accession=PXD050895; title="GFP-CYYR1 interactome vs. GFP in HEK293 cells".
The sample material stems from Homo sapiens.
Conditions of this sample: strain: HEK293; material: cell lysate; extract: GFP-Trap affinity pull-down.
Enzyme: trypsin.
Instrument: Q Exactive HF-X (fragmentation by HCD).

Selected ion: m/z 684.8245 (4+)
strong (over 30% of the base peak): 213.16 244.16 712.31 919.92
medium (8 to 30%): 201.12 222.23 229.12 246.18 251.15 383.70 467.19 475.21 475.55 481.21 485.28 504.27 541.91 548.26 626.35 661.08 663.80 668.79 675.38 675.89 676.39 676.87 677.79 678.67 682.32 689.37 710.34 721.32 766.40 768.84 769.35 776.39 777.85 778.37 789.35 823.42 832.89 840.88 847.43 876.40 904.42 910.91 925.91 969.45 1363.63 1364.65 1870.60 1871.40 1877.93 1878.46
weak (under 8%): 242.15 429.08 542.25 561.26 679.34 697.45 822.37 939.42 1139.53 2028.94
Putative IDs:
- HGGMRDLHESSFSLSGSQIDDHVPK (90%)
Modifications: none
Formula: C115H178N36O40S
Error: -1.2 ppm
Matched intensity: 27%
Bonds covered: 7 of 24
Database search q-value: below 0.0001
Precursor neutral mass: 2735.269 Da
Order taken from the database: H1-H8, E9-F12, S15-Q18, D20-V23, P24-K25
Peak identities:
y2	244.16
internal DDHV	467.19
b13^3	481.21
b12-H2O^2	668.79
b12^2	677.79
y6	710.34
b13-H2O^2	712.31
b13^2	721.32
b14-H2O^2	768.84
b14-NH3^2	769.35
b14^2	777.85
y7	823.42
b16-H2O^2	840.88
b8	904.42
y13-H2O	1364.65